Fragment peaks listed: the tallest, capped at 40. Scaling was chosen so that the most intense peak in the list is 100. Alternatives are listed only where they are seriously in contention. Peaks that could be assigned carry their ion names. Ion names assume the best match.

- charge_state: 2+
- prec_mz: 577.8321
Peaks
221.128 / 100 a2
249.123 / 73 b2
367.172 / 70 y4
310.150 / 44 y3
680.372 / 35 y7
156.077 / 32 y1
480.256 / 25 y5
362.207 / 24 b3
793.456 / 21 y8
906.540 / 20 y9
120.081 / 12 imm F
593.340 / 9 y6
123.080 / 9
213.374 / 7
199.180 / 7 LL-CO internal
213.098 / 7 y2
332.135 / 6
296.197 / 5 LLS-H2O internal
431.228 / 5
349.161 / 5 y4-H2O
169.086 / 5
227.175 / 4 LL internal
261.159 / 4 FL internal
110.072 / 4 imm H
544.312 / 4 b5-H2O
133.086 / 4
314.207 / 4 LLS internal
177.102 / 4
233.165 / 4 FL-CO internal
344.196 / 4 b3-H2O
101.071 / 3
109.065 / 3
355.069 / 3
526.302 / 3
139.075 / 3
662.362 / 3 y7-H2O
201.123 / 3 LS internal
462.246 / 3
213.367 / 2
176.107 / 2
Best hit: TFLLSLLGPGH (99%)
PTMs: none | Molecular formula: C55H87N13O14 | Calculated mass: 1153.6495 Da | Observed mass: 1153.650 Da | Residues the ladder does not order: T1-F2

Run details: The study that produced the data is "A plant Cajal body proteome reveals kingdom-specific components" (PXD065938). Sample: Nicotiana benthamiana. The study isolates plant Cajal bodies from Nicotiana benthamiana leaves by fluorescence-activated nuclei and particle sorting of coilin-GFP-labelled particles and profiles them by label-free proteomics against nuclear input and negative-control samples. TurboID proximity labelling with Cajal body proteins as baits, against free TurboID, complements the isolated proteome. The deposited runs are search-engine peak list partitions, each pooling spectra from all samples of one experiment. The sample: material: leaf; extract: streptavidin-enriched biotinylated proteins; treatment: biotin labelling; method: Q Exactive HF, top7; pooled peak list. Protein cleavage by trypsin. Charge deconvolution was applied to those fragments whose charge was readable.